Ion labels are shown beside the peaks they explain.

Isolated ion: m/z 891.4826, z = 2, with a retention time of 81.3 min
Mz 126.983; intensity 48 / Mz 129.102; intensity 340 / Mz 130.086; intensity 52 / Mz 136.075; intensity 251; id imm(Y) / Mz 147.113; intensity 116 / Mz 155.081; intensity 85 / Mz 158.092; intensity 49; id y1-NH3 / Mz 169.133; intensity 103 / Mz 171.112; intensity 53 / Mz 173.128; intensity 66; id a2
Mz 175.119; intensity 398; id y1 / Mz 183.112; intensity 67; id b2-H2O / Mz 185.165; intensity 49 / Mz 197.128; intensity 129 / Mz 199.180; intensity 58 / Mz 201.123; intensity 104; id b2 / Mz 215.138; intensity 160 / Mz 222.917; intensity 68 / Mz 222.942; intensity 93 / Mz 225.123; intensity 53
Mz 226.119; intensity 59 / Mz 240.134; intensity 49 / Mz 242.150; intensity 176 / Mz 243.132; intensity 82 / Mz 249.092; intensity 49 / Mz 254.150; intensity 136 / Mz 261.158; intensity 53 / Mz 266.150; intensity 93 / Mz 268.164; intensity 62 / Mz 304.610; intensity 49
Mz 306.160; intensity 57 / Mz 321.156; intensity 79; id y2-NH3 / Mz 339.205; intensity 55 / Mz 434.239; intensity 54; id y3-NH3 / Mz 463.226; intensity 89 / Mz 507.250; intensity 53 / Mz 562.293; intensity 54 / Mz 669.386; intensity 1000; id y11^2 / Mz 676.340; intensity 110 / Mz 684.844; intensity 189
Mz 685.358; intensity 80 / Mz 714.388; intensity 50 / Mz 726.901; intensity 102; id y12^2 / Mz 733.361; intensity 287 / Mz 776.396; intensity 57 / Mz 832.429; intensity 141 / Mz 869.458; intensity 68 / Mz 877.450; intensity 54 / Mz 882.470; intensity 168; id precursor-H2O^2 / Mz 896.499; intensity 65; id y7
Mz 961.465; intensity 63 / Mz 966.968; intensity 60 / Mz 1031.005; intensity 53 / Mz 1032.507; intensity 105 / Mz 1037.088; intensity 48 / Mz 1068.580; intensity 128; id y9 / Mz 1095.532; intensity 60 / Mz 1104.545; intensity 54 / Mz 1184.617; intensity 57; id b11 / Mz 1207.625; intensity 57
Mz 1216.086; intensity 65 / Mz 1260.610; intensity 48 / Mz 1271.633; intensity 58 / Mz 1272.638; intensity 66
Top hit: ISEDLRATLNAFLYR, high
Formula: C80H128N22O24 | Error: +1.9 ppm | Backbone bonds with an ion: 7 of 14 | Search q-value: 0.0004 | Observed mass: 1780.951 Da

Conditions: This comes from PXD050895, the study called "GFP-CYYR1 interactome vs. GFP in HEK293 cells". Origin (species): Homo sapiens. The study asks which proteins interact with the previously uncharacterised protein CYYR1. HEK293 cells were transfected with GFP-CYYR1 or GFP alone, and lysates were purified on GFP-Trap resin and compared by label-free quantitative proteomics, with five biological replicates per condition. Recorded for this sample: strain: HEK293; material: cell lysate; extract: GFP-Trap affinity pull-down. The protease used was trypsin. For these measurements the instrument was Q Exactive HF-X and fragmentation was done by HCD.